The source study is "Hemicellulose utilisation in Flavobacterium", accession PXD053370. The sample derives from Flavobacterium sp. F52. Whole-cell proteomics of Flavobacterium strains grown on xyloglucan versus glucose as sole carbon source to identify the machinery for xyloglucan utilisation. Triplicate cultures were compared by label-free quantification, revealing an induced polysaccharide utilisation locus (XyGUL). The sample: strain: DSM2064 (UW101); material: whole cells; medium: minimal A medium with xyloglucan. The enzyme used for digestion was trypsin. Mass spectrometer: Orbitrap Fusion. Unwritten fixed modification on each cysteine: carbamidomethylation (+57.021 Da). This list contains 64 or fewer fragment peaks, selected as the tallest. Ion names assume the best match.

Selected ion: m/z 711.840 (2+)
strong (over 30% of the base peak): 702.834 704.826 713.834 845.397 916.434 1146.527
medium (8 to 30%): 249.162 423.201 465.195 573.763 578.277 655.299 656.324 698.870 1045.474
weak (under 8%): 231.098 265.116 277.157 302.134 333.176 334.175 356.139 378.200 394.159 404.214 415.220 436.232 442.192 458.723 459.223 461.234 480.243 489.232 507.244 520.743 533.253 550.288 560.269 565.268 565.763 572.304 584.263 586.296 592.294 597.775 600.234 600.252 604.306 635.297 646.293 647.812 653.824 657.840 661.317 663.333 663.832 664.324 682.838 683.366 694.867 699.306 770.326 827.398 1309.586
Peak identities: internal TE at 231.098; a2 at 249.162; internal YT at 265.116; b2 at 277.157; internal TEA at 302.134; y3 at 333.176; b3 at 378.200; internal YTE at 394.159; y4 at 404.214; y8++ at 423.201; internal PSQE at 442.192; y9++ at 458.723; y9++ iso1 at 459.223; internal YTEA at 465.195; b4-H2O at 489.232; b4 at 507.244; y5 at 533.253; a5 at 550.288; b5-H2O at 560.269; y11++ at 573.763; b5 at 578.277; internal PSQEAA at 584.263; y12-H2O++ at 646.293; y12++ at 655.299; y6 at 661.317; precursor-H2O++ at 702.834; y8-H2O at 827.398; y8 at 845.397; y9 at 916.434; y10 at 1045.474; y11 at 1146.527; y12 at 1309.586
Plausible peptides:
  IYTEAPSQEAADK: 0.99
Modifications: none | Theoretical neutral mass: 1421.6674 Da | Explained intensity: 61% | Bonds covered: 9 of 12 | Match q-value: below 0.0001 | Measured neutral mass: 1421.665 Da | Order not fixed by the main ion series: P6-S7, A11-K13